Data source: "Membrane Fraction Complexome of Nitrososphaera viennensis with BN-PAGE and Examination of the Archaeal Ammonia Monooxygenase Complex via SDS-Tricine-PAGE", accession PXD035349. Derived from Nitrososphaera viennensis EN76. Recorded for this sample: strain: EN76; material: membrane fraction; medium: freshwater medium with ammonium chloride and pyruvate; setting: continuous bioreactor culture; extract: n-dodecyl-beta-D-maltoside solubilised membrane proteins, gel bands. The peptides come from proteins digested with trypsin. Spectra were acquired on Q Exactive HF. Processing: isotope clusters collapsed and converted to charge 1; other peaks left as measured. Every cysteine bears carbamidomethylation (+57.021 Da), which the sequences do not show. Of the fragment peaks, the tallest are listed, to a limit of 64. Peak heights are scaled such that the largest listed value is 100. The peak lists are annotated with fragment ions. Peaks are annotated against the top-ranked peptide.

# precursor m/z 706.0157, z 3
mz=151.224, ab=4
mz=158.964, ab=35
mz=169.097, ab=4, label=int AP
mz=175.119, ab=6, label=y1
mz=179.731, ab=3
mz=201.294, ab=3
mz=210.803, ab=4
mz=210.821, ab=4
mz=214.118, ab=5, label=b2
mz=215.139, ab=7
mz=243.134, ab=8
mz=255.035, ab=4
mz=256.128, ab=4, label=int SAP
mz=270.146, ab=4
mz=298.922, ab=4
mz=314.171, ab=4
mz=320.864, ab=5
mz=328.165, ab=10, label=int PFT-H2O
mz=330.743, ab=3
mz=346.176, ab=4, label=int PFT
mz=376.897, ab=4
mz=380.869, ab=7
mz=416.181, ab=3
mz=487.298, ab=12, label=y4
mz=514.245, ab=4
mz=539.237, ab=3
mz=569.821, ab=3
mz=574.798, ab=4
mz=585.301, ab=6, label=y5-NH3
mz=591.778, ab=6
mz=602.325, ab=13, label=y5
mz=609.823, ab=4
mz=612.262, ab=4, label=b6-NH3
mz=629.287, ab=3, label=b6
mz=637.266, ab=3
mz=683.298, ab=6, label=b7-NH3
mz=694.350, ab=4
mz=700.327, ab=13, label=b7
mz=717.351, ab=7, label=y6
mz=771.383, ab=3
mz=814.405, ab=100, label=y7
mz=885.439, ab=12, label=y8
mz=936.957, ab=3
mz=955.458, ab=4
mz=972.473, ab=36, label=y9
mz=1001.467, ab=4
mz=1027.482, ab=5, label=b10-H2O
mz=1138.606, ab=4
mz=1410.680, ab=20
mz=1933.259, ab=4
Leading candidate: VNTDAQAPFTVSAPDDVNVR
Conf.: near certain, 99%
Calculated monoisotopic mass: 2115.0233 Da; Precursor error: +0.9 ppm; Backbone bonds with an ion: 10 of 19; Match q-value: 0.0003; Measured neutral mass: 2115.025 Da